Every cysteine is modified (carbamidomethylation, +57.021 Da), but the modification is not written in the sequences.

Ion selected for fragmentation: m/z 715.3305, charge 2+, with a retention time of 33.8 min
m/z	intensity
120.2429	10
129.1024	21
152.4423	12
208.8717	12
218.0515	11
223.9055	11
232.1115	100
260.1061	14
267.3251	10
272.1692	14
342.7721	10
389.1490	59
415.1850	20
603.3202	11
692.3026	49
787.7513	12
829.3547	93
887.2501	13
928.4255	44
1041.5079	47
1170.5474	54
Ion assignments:
692.3026 → y5
829.3547 → y6
415.1850 → y6 2+
928.4255 → y7
1041.5079 → y8
1170.5474 → y9
260.1061 → b2
389.1490 → b3
232.1115 → a2
Suggested sequence: CVELVHEEMQR [almost certain, 99%]
Mods: only the fixed ones
Molecular formula: C58H96N18O20S2
Calculated mass: 1428.6490 Da
Mass error: -1.8 ppm
Intensity explained: 77%
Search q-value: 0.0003
From protein: Dynamin-1-like protein (DNM1L, O00429)
Position in protein: 431-441
Neutral mass: 1428.646 Da

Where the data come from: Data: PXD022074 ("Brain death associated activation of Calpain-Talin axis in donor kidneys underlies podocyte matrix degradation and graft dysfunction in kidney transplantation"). The sample was taken from Homo sapiens. Sample details: run type: fraction series; material: kidney cortex biopsy, pooled; fraction: gel slice 09. The proteins were cleaved with trypsin. The measurements were made on Q Exactive HF.